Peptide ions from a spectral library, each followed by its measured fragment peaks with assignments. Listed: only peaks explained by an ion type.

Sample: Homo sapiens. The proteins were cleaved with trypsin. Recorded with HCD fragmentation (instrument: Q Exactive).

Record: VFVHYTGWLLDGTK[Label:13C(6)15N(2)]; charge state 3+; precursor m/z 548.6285
110.072	592	imm(H)
120.081	939	imm(F)
136.076	213	imm(Y)
137.117	243	y1-H2O
155.127	326	y1
159.092	978	imm(W)
219.149	401	a2
237.135	274	internal VH
247.144	186	b2
256.174	125	y2
301.130	193	internal HY
313.196	856	y3
384.205	233	internal FVH
400.197	121	internal VHY
428.224	634	y4
483.278	130	b4
541.308	999	y5
646.340	107	b5
649.838	254	y11(2+)
654.392	672	y6
786.399	231	b7-H2O
804.405	295	b7
897.497	117	y8
962.493	149	a8
990.489	215	b8
998.540	230	y9
1161.603	235	y10
ID confidence: high, 99%

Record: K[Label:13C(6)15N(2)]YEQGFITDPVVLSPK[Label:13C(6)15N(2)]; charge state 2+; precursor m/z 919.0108
101.072	102	imm(Q)
136.076	112	imm(Y)
137.117	754	y1-H2O
155.127	178	y1
169.135	110	internal PV-CO
185.093	108	internal SP
197.129	156	internal PV
201.124	132	internal LS
234.170	190	y2-H2O
252.181	999	y2
300.181	133	b2
339.213	500	y3
411.214	154	b3-H2O
429.225	185	b3
452.298	274	y4
496.313	103	internal PVVLS
551.365	129	y5
594.298	119	b10(2+)
747.488	627	y7
761.366	180	b6
862.517	111	y8
874.468	133	b7
963.566	312	y9
975.490	96	b8
1076.629	240	y10
1090.527	482	b9
1280.714	246	y12
1286.640	166	b11
1287.636	187	b11+i
1385.707	104	b12
1498.801	135	b13
ID confidence: high, 99%

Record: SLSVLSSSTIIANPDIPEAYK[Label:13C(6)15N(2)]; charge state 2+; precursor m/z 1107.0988
155.128	53	y1
173.129	70	a2
187.108	46	internal SV
201.124	143	b2
227.103	50	internal PE
270.145	207	b3-H2O
288.156	122	b3
298.141	106	internal PEA
318.191	74	y2
369.214	247	b4-H2O
387.225	105	b4
389.230	95	y3
461.203	63	internal PEAY
482.303	54	b5-H2O
500.314	63	b5
615.325	999	y5
656.364	48	b7-H2O
728.408	178	y6
844.441	66	b9-H2O
940.492	413	y8
1054.532	161	y9
1125.571	202	y10
1238.650	221	y11
1351.751	57	y12
1452.785	51	y13
1713.887	48	y16
1714.894	67	y16+i
ID confidence: high, 99%

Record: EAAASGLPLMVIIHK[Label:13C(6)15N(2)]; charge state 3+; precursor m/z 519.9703
102.056	123	a1
104.053	191	imm(M)
110.072	224	imm(H)
115.087	235	internal AA-CO
137.116	108	y1-H2O
143.082	201	internal AA
155.127	204	y1
173.092	373	a2
183.077	201	b2-H2O
183.150	494	internal LP-CO
198.088	165	internal ASG-H2O
201.088	222	b2
211.145	474	internal LP
216.098	138	internal ASG
254.114	395	b3-H2O
258.145	95	internal SGL
274.175	227	y2-H2O
292.186	466	y2
325.151	171	b4-H2O
342.186	131	internal PLM
405.271	209	y3
441.256	142	internal PLMV
479.804	999	y8(2+)
518.356	282	y4
554.342	176	internal PLMVI
582.288	90	b7-H2O
617.422	305	y5
748.465	591	y6
861.548	220	y7
958.600	862	y8
ID confidence: high, 99%

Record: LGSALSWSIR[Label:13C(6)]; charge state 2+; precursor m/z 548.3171
143.118	355	a2
171.113	374	b2
181.139	259	y1
240.136	146	b3-H2O
381.256	211	y3
567.331	408	y4
654.369	999	y5
767.454	597	y6
821.450	172	y7-NH3
925.510	346	y8
982.545	544	y9
ID confidence: high, 99%